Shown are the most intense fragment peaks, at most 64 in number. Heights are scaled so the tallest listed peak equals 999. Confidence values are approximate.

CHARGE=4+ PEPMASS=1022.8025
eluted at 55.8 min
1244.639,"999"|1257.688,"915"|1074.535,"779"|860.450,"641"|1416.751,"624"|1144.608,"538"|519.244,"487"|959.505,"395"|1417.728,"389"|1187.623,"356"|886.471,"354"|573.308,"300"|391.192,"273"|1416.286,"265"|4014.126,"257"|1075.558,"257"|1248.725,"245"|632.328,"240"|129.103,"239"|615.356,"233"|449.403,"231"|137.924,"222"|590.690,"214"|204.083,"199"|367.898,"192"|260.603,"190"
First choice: IVKGDNFLEAGLPESFNVLVKELMSLGLDVDLIQDEK, 90%
Mods: none; Formula: C184H299N43O59S; Mass error: +9.0 ppm; Cleavages seen: 9 of 36; Precursor neutral mass: 4087.181 Da; Order not shown by the fragments: I1-G11, P13-L26, D31-L32, Q34-K37
Annotation:
1244.64	y11
1257.69	b12
1074.54	y9
860.45	y7
1144.61	b11
519.24	y4
959.51	y8
1187.62	y10
632.33	y5
129.10	y1-H2O

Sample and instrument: Conditions of this sample: material: cells; genotype: wild type; treatment: electron donor: ethanol; dose: 20 mM; medium: sulfate basal medium with cobalt and vitamin B12; time: mid-exponential phase. Digestion: trypsin. Spectra were acquired by HCD fragmentation; the instrument was Orbitrap Exploris 480.